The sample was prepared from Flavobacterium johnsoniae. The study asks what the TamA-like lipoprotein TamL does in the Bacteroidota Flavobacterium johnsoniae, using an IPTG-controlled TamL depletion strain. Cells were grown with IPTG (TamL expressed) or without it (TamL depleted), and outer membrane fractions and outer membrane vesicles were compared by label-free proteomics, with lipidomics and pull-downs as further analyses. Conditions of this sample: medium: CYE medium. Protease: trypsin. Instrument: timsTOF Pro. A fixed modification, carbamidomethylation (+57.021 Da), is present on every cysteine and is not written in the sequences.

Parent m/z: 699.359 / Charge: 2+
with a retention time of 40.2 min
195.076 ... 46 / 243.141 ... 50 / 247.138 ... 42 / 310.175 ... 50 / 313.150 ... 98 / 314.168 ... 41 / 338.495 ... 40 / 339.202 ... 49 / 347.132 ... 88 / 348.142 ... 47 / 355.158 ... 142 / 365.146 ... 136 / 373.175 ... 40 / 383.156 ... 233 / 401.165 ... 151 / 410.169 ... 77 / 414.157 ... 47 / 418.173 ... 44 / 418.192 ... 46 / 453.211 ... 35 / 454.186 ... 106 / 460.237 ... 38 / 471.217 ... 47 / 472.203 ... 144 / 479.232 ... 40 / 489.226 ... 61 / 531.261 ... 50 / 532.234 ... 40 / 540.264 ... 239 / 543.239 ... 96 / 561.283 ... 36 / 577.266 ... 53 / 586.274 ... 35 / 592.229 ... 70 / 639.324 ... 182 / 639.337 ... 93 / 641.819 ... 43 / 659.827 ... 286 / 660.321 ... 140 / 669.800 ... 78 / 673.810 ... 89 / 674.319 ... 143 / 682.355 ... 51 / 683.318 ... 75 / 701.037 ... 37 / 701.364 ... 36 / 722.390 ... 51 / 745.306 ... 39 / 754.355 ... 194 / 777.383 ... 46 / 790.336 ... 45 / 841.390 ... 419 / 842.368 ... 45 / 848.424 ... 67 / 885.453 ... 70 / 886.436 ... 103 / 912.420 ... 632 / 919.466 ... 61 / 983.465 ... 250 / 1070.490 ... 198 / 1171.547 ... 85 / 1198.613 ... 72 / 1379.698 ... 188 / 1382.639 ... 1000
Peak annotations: 243.141: a3; 310.175: y2; 722.390: y6; 885.453: y7; 1198.613: y10
Candidate sequences: {"QAAIEYNGQIYK": "90%"}
Modified residues: none; Share of listed intensity explained: 4%; Neutral mass: 1396.703 Da